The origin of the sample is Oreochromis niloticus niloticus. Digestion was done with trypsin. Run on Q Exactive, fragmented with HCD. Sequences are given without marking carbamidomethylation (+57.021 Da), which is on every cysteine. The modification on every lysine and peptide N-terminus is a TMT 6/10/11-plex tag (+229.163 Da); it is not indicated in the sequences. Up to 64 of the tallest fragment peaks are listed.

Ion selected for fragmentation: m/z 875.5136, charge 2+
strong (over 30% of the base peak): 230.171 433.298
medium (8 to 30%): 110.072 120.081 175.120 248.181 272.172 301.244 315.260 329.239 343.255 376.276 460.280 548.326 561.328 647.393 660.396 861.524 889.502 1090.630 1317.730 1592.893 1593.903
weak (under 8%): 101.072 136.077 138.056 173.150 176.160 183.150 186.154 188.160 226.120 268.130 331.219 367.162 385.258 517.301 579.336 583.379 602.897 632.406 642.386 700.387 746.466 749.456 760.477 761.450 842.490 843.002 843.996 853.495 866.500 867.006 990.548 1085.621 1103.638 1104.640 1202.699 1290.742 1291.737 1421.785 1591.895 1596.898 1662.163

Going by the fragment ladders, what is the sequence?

Since the precursor at m/z 875.5136 has charge 2+, its neutral mass is 1749.013 Da.

The y series goes from the C-terminus, and its starting value is water plus a proton (19.018):
y1 376.276: +357.258 = K(+229.16)
y2 433.298: +57.022 = G
y3 548.326: +115.028 = D
y4 647.393: +99.067 = V
y5 760.477: +113.084 = L/I
y6 861.524: +101.047 = T
y8 1090.630: +229.106 = perhaps Q + T (order unknown)
y10 1290.742: +200.112 = perhaps L/I + S, or T + V (order unknown)
y11 1421.785: +131.043 = M
The last y ion falls 328.23 short of MH+, which corresponds to V with the terminal +229.16

b series, read from the N-terminus, beginning at a proton (1.007):
b1 329.239: +328.232 = V with the terminal +229.16
b2 460.280: +131.041 = M
b3 561.328: +101.048 = T
b4 660.396: +99.068 = V
b5 761.450: +101.054 = T
b6 889.502: +128.052 = Q
b7 990.548: +101.046 = T
b8 1103.638: +113.090 = L/I
b9 1202.699: +99.061 = V
b10 1317.730: +115.031 = D
From the last b ion to the whole peptide (MH+, less water): 414.28 = perhaps G + K(+229.16) (order unknown)

Peptide: VMTVTQTLVDGK | calculated mass: 1749.011 Da. Note that the steps do not separate L from I.

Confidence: 99%
Identified fragments: 376.276 (y1), 433.298 (y2), 548.326 (y3), 647.393 (y4), 760.477 (y5), 861.524 (y6), 1090.630 (y8), 1290.742 (y10), 1421.785 (y11), 329.239 (b1), 460.280 (b2), 561.328 (b3), 660.396 (b4), 761.450 (b5), 889.502 (b6), 990.548 (b7), 1103.638 (b8), 1202.699 (b9), 1317.730 (b10), 642.386 (b4-H2O), 1085.621 (b8-H2O), 301.244 (a1), 866.500 (p-H2O 2+), 867.006 (p-NH3 2+), 101.072 (Imm-Q), 230.171 (whole tag), 1104.640 (b8 13C), 1291.737 (y10 13C)